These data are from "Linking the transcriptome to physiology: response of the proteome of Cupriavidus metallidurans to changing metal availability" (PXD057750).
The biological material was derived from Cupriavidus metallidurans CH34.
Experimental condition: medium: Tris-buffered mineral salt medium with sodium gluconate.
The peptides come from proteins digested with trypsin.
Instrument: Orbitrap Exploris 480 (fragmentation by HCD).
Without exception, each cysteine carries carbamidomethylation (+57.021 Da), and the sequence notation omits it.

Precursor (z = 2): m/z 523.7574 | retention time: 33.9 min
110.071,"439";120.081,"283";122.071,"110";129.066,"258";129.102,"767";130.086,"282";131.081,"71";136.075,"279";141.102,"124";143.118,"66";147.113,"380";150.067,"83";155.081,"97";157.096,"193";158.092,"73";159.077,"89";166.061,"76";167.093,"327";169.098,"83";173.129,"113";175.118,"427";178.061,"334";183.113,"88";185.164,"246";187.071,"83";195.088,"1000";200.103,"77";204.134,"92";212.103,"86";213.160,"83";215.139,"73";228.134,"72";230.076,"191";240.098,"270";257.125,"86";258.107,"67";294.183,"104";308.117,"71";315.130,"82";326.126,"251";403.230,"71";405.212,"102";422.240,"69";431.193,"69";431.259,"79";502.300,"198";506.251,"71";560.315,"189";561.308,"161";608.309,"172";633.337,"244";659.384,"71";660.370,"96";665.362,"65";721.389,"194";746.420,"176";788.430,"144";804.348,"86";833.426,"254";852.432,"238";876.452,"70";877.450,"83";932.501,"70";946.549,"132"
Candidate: GHMLGEQFK [99%]
Mods: none
Molecular formula: C46H71N13O13S
Theoretical neutral mass: 1045.5015 Da
Precursor mass error: -1.2 ppm
Matched intensity: 43%
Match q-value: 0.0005
Organism: Cupriavidus metallidurans
Observed mass: 1045.500 Da
Specificity: one end was not made by the enzyme
Peak identities:
m/z 110.071: imm H
m/z 120.081: imm F
m/z 129.102: y1-18
m/z 130.086: y1-17
m/z 147.113: y1
m/z 167.093: a2
m/z 195.088: b2
m/z 294.183: y2
m/z 308.117: b3-18
m/z 315.130: int(GEQ)
m/z 326.126: b3
m/z 405.212: y3-17
m/z 422.240: y3
m/z 608.309: y5
m/z 721.389: y6
m/z 852.432: y7